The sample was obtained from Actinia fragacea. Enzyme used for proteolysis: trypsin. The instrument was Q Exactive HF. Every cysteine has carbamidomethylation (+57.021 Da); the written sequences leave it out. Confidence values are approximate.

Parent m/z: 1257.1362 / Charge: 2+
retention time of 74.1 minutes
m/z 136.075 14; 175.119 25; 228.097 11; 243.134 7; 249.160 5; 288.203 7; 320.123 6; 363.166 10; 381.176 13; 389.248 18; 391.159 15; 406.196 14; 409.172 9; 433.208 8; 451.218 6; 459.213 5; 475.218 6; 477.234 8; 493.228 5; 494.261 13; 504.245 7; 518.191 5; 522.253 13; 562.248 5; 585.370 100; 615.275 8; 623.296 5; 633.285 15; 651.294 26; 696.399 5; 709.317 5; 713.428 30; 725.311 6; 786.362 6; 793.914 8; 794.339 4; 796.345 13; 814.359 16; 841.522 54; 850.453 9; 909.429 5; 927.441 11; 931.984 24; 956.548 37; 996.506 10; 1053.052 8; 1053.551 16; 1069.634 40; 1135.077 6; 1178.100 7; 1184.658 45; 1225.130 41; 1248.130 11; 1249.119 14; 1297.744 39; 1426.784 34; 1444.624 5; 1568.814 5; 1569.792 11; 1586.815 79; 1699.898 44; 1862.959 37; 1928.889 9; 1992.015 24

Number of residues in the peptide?
The peptide has 21 residues.

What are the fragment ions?
175.119 is y1 +R; 288.203 is y2 +I; 389.248 is y3 +T; 585.370 is y5 +PV; 713.428 is y6 +Q; 841.522 is y7 +K; 956.548 is y8 +D; 1069.634 is y9 +I; 1184.658 is y10 +D; 1297.744 is y11 +L; 1426.784 is y12 +E; 1586.815 is y13 +C; 793.914 is y13++; 1699.898 is y14 +L; 850.453 is y14++; 1862.959 is y15 +Y; 931.984 is y15++; 1992.015 is y16 +E; 996.506 is y16++; 1053.052 is y17++ +L; 1178.100 is y19++ +SY; 409.172 is b4; 522.253 is b5 +L; 651.294 is b6 +E; 814.359 is b7 +Y; 927.441 is b8 +L; 1444.624 is b12; 1928.889 is b16; 696.399 is y6-NH3; 1568.814 is y13-H2O; 1569.792 is y13-NH3; 228.097 is b3-H2O; 391.159 is b4-H2O; 504.245 is b5-H2O; 633.285 is b6-H2O; 796.345 is b7-H2O; 909.429 is b8-H2O; 381.176 is a4; 494.261 is a5; 786.362 is a7; 1248.130 is precursor-H2O++; 243.134 is LE internal; 406.196 is YLE internal; 451.218 is SSYL internal; 493.228 is SYLE internal; 518.191 is CELD internal; 136.075 is Y immonium; 1053.551 is y17++ iso1

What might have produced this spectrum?
ASSYLEYLCELDIDKQPVTIR (confident, 99%)

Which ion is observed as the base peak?
The peak at m/z 585.370 comes from y5, that is, the last 5 residues (PVTIR), charge 1+.